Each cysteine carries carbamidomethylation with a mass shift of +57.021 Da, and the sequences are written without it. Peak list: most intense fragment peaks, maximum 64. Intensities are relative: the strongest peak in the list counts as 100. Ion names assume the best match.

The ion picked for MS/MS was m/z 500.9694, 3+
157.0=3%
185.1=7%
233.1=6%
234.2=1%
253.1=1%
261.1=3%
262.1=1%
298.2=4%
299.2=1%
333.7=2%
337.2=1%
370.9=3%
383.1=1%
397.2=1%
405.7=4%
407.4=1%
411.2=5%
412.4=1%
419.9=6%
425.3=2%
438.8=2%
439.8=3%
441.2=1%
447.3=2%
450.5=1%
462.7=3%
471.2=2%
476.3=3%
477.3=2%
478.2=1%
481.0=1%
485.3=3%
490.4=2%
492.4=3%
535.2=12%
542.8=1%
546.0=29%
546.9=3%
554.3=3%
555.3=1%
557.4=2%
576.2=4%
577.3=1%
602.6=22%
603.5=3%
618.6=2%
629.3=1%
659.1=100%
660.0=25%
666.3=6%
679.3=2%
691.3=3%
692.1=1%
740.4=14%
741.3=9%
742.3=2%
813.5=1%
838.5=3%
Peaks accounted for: 546.0 -> y10++, 602.6 -> y11++, 659.1 -> y12++, 185.1 -> b2+, 298.2 -> b3+, 490.4 -> b5-H2O+
Hits: {"ALLLPTAVFSANKR": "tentative, 60%"}
Precursor neutral mass: 1499.886 Da

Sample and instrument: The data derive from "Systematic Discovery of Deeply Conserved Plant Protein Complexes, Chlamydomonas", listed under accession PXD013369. Organism: Chlamydomonas reinhardtii. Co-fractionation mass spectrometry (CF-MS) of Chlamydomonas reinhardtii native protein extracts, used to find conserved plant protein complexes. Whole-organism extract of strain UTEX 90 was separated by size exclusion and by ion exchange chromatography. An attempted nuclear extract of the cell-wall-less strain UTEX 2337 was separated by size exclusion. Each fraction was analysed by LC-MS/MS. The sample: run type: fraction series; strain: UTEX 2337 (cell wall-less); material: whole cells; extract: nuclear extract (CelLytic PN kit); method: size exclusion fractionation (BioSep-SEC-s4000), Orbitrap Fusion; fraction: 27. Peptides were produced with trypsin as the protease. Expect fragment mass errors of up to 0.5 m/z.